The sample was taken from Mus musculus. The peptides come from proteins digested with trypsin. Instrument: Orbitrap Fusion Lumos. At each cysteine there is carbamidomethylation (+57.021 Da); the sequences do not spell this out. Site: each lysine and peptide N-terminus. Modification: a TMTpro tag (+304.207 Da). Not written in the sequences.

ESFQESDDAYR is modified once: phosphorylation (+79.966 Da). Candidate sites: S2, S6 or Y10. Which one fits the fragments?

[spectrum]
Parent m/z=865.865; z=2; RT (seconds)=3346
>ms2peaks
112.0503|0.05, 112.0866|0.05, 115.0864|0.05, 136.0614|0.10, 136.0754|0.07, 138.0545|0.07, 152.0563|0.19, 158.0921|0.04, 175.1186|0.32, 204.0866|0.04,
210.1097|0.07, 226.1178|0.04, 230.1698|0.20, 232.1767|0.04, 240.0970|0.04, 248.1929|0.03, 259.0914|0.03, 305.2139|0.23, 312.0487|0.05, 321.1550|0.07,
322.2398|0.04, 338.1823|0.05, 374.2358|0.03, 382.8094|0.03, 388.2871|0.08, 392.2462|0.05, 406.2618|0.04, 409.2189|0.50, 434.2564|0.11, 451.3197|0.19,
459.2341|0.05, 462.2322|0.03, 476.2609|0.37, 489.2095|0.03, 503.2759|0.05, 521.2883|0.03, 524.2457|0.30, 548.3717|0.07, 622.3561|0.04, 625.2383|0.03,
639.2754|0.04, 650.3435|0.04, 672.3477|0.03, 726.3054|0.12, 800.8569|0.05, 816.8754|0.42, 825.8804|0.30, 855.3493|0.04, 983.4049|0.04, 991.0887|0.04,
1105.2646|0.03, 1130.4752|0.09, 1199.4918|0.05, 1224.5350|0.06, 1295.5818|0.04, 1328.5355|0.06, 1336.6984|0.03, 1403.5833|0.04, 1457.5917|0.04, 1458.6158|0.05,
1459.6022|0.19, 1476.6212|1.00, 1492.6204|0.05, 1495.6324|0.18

When tested against y6 at 726.3054, y7 at 855.3493 and y9 at 1130.4752, the placement at S2 holds and the placement at S6 does not. ion(s): y3 at 409.2189, y4 at 524.2457 and y6 at 726.3054 | fits: S2 | does not fit: Y10. The modification is located at S2, i.e. ES(ph)FQESDDAYR.

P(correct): 0.99
Peak annotations: imm. R-NH3 112.09, imm. Y 136.08, y1-NH3 158.09, y1 175.12, cleaved tag 305.21, y2-NH3 321.16, y2 338.18, a1 406.26, y3 409.22, b1 434.26, b2-H3PO4 503.28, y4 524.25, y5 639.28, b3-H3PO4 650.34, y6 726.31, precursor-H3PO4^2 816.88, y7 855.35, y8 983.40, y9 1130.48, y10-H3PO4 1199.49, b8-H3PO4 1224.54, b9-H3PO4 1295.58